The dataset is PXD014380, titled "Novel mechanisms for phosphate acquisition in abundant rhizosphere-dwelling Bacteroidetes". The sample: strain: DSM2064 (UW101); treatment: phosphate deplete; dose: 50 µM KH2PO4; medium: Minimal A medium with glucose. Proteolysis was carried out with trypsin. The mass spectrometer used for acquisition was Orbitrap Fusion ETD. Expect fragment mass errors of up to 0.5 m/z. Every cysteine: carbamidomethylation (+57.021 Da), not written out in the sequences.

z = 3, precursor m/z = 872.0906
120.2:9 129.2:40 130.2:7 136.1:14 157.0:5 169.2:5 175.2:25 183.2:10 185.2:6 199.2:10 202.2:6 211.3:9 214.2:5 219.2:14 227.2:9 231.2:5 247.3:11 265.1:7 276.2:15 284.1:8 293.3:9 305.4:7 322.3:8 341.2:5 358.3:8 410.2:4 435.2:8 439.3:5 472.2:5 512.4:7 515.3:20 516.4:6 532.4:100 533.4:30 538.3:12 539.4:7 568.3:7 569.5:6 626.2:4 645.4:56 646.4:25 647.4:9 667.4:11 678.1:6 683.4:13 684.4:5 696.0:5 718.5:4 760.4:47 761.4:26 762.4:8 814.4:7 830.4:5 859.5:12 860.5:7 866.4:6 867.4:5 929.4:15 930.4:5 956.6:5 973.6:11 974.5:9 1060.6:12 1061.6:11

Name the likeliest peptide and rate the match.
1) VFKYEFDPEGGNGNSNVDIPLFR, 99%

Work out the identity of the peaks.
imm. F (120.2), imm. Y (136.1), y1 (175.2), a2 (219.2), b2 (247.3), y2 (322.3), b3-NH3 (358.3), y3 (435.2), y4-NH3 (515.3), y4-NH3 M+1 (516.4), y4 (532.4), y4 M+1 (533.4), b4 (538.3), y5 (645.4), y5 M+1 (646.4), b5 (667.4), b12-H2O++ (683.4), y6 (760.4), y6 M+1 (761.4), b6 (814.4), y7 (859.5), y7 M+1 (860.5), b7 (929.4), b7 M+1 (930.4), y8-NH3 (956.6), y8 (973.6), y9 (1060.6)